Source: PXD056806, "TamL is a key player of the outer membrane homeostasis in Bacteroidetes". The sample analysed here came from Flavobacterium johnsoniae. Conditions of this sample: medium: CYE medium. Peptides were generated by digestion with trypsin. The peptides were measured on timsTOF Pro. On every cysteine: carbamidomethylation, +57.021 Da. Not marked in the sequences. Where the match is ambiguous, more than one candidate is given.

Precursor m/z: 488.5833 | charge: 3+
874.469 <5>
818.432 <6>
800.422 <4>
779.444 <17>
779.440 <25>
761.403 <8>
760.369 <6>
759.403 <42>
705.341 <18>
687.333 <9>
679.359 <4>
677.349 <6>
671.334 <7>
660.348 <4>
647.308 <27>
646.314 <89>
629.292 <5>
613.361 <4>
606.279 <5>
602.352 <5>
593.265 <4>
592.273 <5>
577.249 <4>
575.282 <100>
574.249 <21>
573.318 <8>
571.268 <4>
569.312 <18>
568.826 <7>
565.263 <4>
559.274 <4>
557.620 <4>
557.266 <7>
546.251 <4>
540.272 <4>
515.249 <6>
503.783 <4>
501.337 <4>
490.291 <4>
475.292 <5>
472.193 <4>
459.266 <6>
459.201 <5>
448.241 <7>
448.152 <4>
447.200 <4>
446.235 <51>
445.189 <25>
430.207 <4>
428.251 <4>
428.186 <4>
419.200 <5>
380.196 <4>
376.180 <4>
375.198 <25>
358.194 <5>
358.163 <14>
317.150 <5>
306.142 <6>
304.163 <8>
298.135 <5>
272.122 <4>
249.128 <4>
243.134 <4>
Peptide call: SEVEFLLAEAAER (near certain, 99%)
Elemental formula: C64H102N16O23; Theoretical neutral mass: 1462.7304 Da; From protein: Starch-binding associating with outer membrane (SAMN05444388_103394, A0A1M5LA70); Position in protein: 346-358; Taxon: Flavobacterium johnsoniae
Labelled peaks:
304.163: y2
375.198: y3
446.235: y4
575.282: y5
646.314: y6
759.403: y7
445.189: b4
592.273: b5
705.341: b6
818.432: b7
557.266: y5-18
629.292: y6-17
298.135: b3-18
574.249: b5-18
687.333: b6-18
800.422: b7-18
677.349: a6
272.122: internal AEA
358.163: internal EVE